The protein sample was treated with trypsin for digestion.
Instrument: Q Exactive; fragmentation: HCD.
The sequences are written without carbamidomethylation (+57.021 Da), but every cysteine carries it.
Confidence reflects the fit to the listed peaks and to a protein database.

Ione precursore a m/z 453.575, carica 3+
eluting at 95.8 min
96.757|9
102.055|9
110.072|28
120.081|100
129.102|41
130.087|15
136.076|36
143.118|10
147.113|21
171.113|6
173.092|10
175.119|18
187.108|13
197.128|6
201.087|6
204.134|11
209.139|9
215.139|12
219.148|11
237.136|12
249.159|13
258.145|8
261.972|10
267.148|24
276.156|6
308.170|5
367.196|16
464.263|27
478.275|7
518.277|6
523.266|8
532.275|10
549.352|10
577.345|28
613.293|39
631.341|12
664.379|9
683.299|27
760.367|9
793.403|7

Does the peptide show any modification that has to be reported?
No, nothing to report.

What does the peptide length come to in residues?
The peptide is 14 residues long.

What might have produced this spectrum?
#1 HVAVGIVGGSDYGK, 99%

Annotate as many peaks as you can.
147.11 = y1 | 204.13 = y2 | 367.20 = y3 | 683.30 = y7 | 237.14 = b2 | 308.17 = b3 | 464.26 = b5 | 577.35 = b6 | 129.10 = y1-H2O | 130.09 = y1-NH3 | 187.11 = y2-NH3 | 209.14 = a2 | 549.35 = a6 | 110.07 = imm H | 136.08 = imm Y

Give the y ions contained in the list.
y1, y2, y3 and y7.

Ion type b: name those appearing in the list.
b2, b3, b5 and b6.